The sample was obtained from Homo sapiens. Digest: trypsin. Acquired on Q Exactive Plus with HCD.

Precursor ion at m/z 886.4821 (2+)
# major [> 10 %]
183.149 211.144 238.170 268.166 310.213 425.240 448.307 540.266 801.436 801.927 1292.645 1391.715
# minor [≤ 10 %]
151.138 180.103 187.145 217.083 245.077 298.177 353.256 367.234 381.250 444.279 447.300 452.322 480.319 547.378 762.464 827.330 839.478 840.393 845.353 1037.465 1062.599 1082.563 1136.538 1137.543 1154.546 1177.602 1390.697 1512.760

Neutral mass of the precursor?
1770.950 Da, from (m/z − 1.00728) × 2.

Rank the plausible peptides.
1. GLPLVDDGGWNTVPISK[Label:2H(4)] [99%]

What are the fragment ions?
y1 at 151.138, y2 at 238.170, y4 at 448.307, y5 at 547.378, y7 at 762.464, y10 at 1062.599, y12 at 1292.645, y13 at 1391.715, y15^2 at 801.436, b3 at 268.166, b4 at 381.250, b5 at 480.319, a4 at 353.256, a5 at 452.322, int(LP-28) at 183.149, int(LP) at 211.144, int(TVP) at 298.177, int(PLV) at 310.213, int(PLVD) at 425.240, int(PLVDD) at 540.266

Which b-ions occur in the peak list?
b3, b4 and b5.

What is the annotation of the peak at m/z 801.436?
m/z 801.436 is due to y15^2, that is, the last 15 residues (PLVDDGGWNTVPISK), charge 2+.

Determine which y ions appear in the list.
y1, y2, y4, y5, y7, y10, y12, y13 and y15.